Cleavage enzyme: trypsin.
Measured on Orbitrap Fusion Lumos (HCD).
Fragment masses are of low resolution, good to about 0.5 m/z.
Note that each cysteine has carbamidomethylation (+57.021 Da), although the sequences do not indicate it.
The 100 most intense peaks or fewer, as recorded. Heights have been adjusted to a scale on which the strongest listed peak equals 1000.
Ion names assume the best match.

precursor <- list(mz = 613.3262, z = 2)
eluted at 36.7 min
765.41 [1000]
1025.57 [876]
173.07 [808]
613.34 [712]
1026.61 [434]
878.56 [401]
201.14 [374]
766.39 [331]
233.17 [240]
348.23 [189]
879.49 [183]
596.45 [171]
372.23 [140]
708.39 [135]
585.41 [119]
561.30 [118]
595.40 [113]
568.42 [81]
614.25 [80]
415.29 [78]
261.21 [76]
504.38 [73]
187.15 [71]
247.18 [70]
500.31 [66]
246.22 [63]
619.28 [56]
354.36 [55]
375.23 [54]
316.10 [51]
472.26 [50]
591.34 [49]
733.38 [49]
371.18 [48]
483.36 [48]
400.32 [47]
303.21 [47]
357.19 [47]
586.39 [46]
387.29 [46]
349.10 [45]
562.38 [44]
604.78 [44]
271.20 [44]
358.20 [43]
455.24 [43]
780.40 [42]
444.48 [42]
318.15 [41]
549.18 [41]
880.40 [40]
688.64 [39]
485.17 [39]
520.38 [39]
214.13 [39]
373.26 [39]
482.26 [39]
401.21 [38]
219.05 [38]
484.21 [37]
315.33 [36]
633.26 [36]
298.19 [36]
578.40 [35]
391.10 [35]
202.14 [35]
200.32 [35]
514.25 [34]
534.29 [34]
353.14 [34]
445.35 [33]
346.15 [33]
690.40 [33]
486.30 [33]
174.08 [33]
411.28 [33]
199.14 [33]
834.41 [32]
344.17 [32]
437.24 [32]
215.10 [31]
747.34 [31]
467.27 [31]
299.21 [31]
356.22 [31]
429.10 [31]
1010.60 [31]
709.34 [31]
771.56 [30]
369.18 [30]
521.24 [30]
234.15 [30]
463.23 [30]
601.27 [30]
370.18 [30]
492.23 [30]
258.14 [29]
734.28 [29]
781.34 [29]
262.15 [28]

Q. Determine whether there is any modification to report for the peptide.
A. None to report.

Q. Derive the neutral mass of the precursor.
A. Computed: 1224.638 Da. Method: (m/z − 1.00728) × 2.

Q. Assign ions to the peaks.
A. y(2) +VK (246.22), y(3) +E (375.23), y(4) +E (504.38), y(5) +G (561.30), y(6) +F (708.39), y(7) +G (765.41), y(8) +L (878.56), y(9) +F (1025.57), b(2) +TV (201.14), b(3) +F (348.23), y(6)-H2O (690.40), b(5)-H2O (500.31), a(2) (173.07), y(5) isotope (562.38), y(6) isotope (709.34), y(7) isotope (766.39), y(8) isotope (879.49), y(9) isotope (1026.61)

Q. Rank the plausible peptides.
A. TVFLGFGEEVK, 99%